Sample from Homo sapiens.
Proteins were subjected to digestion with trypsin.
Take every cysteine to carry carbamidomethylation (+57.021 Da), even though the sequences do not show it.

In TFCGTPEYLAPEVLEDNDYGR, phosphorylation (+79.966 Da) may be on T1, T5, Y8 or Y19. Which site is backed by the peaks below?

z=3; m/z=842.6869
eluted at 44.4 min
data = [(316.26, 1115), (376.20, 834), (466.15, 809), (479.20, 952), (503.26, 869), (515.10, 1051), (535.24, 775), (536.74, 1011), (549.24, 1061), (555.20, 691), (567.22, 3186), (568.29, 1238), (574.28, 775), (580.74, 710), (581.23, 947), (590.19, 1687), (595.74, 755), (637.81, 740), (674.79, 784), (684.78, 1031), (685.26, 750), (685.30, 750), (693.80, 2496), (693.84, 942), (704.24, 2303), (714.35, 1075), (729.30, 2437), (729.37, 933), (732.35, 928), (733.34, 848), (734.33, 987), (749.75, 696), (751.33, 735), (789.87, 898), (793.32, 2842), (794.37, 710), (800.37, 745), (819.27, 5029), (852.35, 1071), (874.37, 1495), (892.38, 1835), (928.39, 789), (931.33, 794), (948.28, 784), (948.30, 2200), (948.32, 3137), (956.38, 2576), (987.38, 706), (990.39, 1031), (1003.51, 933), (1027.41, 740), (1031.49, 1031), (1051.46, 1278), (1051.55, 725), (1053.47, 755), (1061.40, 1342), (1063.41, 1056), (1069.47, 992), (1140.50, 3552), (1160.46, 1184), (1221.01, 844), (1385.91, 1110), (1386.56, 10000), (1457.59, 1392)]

There is a fit between y6 at 819.27, b10 at 1140.50 and y11 at 1386.56 and Y19, and none between y6 at 819.27, b10 at 1140.50 and y11 at 1386.56 and Y8. Placement on Y19 fits y6 at 819.27, b10 at 1140.50 and y11 at 1386.56; placement on T5 does not. When tested against y6 at 819.27, b10 at 1140.50 and y11 at 1386.56, the placement at Y19 holds and the placement at T1 does not. The site of modification is Y19; the peptide is TFCGTPEYLAPEVLEDNDY(+79.97)GR.

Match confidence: 99%
Assigned peaks: 1386.56 is y11 | 819.27 is y6 | 1140.50 is b10 | 567.22 is b5 | 948.32 is y7 | 793.32 is b7 | 956.38 is b8 | 729.30 is y12 2+ | 704.24 is y5 | 590.19 is y4 | 1457.59 is y12 | 1061.40 is y8 | 1051.46 is b9-H2O | 568.29 is int PEVLE | 1160.46 is y9 | 684.78 is y11-H2O 2+ | 1069.47 is b9 | 581.23 is y9 2+ isotope | 466.15 is y7-NH3 2+ | 928.39 is a8 | 574.28 is int PEYLA | 685.26 is y11-NH3 2+ | 580.74 is y9 2+